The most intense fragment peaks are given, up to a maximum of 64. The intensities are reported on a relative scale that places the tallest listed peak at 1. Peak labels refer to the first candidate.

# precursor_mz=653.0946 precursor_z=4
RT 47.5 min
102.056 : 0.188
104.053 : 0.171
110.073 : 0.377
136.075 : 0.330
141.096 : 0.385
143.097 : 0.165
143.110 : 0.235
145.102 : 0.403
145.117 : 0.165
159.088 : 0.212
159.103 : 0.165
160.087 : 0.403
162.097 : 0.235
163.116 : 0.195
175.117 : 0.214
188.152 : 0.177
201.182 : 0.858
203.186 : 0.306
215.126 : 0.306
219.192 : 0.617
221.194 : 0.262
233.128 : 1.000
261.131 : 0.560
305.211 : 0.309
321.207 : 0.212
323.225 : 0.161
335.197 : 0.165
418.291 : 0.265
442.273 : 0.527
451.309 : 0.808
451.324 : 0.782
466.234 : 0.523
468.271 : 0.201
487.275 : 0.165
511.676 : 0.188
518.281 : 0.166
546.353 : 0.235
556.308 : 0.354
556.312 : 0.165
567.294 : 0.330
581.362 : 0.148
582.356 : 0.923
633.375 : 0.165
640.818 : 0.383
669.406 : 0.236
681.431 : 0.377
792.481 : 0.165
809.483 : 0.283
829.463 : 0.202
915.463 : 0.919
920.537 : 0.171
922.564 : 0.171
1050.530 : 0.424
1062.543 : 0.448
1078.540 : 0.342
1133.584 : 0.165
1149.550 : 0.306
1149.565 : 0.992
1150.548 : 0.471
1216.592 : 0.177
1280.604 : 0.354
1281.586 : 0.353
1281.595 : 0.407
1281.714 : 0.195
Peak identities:
104.053	M immonium
110.073	H immonium
136.075	Y immonium
305.211	cleaved tag
335.197	b3^2
442.273	b1
451.324	y1
466.234	b5^2
556.312	b2
582.356	y2
640.818	b8^2
669.406	b3
681.431	y3
809.483	y4
922.564	y5
1050.530	a6
1078.540	b6
1149.565	b7
1280.604	b8
Sequence: (+304.21)-HNIM(+15.99)DFAMPYFIQVMK(+304.21) (leaning, 80%); (+304.21)-HNIMDFAM(+15.99)PYFIQVMK(+304.21) (doubtful, 20%)
Measured neutral mass: 2608.349 Da

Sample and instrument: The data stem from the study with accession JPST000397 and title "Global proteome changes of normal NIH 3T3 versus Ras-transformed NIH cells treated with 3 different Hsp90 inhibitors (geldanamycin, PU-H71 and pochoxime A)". This one is from Mus musculus. An isogenic pair of normal and Ras-transformed NIH-3T3 mouse fibroblasts was used to test how three chemically different Hsp90 inhibitors (geldanamycin, PU-H71, pochoxime A) change the proteome, and whether transformed cells are more sensitive. Cells were treated at IC25 doses or with DMSO for 24 h, and the eight conditions were multiplexed with iTRAQ 8-plex in three biological experiments, each fractionated before LC-MS/MS. The sample: material: cultured fibroblast cells; time: 24 h treatment; medium: DMEM with 10% fetal bovine serum; mixed in run: normal NIH-3T3 and Ras-transformed NIH-3T3 cells treated with vehicle (DMSO), geldanamycin, PU-H71 or pochoxime A. The digesting enzyme was trypsin. MS/MS acquired on TripleTOF 5600.